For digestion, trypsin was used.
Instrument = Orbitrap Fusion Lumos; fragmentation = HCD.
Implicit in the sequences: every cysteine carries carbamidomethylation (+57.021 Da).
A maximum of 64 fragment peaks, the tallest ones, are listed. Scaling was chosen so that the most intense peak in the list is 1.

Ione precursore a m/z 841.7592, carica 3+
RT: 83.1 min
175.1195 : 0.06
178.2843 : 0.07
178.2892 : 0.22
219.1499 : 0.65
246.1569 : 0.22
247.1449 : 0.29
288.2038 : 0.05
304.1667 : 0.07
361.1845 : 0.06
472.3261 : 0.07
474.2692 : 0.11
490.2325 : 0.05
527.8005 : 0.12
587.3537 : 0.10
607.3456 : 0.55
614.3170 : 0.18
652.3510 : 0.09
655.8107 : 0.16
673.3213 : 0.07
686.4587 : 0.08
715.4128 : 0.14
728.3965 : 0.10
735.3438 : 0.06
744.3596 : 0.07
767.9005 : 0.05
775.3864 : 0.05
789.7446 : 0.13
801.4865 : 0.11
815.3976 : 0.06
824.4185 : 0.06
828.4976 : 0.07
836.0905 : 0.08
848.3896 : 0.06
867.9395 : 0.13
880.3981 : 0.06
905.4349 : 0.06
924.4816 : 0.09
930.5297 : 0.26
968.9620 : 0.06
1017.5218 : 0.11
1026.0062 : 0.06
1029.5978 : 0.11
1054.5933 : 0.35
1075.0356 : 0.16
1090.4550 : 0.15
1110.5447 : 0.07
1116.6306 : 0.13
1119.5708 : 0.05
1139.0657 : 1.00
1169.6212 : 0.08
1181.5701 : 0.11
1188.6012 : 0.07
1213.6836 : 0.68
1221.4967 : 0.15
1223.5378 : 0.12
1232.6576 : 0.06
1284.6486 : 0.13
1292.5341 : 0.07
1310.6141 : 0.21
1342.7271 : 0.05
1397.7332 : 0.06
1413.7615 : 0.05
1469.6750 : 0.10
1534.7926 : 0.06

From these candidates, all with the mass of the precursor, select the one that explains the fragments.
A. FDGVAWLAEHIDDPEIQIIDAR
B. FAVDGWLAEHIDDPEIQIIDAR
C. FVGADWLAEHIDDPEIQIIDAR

Which one? C, FVGADWLAEHIDDPEIQIIDAR.

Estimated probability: 0.99
Marked peaks:
175.1195,y1
246.1569,y2
361.1845,y3
474.2692,y4
587.3537,y5
715.4128,y6
828.4976,y7
1054.5933,y9
527.8005,y9++
1169.6212,y10
1284.6486,y11
1397.7332,y12
1534.7926,y13
767.9005,y13++
867.9395,y15++
924.4816,y16++
1017.5218,y17++
1075.0356,y18++
1110.5447,y19++
1139.0657,y20++
1188.6012,y21++
247.1449,b2
304.1667,b3
490.2325,b5
1469.6750,b13
735.3438,b13++
848.3896,b15++
968.9620,b17++
219.1499,a2
836.0905,p-NH3+++